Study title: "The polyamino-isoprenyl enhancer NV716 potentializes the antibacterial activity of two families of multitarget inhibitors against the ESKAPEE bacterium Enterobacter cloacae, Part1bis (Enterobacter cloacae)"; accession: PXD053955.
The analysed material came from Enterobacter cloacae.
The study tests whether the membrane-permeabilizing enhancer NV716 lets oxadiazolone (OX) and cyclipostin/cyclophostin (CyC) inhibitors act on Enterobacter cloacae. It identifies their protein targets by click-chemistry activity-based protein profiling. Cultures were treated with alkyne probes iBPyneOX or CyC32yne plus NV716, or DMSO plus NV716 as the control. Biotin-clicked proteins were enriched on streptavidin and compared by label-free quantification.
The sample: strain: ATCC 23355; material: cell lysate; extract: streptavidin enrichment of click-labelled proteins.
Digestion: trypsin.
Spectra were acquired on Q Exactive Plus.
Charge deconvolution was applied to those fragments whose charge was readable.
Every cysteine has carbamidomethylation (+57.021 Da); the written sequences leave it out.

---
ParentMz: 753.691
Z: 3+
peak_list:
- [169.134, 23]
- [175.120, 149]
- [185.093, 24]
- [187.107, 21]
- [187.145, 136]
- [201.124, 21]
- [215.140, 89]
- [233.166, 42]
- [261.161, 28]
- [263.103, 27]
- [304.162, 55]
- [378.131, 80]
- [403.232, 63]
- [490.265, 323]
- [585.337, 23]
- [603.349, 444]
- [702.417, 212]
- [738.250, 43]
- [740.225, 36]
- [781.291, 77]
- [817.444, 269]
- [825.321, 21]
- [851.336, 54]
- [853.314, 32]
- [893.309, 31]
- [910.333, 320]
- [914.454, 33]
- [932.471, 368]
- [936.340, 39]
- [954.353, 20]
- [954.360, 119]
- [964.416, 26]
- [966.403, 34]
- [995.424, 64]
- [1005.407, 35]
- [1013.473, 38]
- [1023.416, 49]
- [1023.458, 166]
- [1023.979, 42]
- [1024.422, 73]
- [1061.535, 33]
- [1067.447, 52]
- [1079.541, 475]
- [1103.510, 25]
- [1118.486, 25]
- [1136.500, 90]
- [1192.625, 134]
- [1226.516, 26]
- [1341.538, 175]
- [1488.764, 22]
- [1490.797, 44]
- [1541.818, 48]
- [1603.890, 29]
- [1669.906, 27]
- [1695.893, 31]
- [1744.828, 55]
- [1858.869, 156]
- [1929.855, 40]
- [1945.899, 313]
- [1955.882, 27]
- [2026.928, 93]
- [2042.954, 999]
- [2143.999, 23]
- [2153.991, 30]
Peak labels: y1 (175.12); int PS (185.09); int SV (187.11); a2 (187.15); int LS (201.12); b2 (215.14); int LF-CO (233.17); int LF (261.16); int FD (263.10); y2 (304.16); int FDD (378.13); y3 (403.23); y4 (490.27); y5-H2O (585.34); y5 (603.35); y6 (702.42); int PSNCQE(+23.96) (740.23); y7 (817.44); y8-H2O (914.45); y8 (932.47); b8 (954.36); y9-H2O (1061.54); b9 (1067.45); y9 (1079.54); y10 (1192.63); y16-H2O (1929.86); y17-H2O (2026.93)
Possible identities: {"LTPSNCQELLFDDVLSVER with an aluminium ion in place of three protons (+23.958 Da) (unlocalised)": "90%"}
Observed mass: 2258.051 Da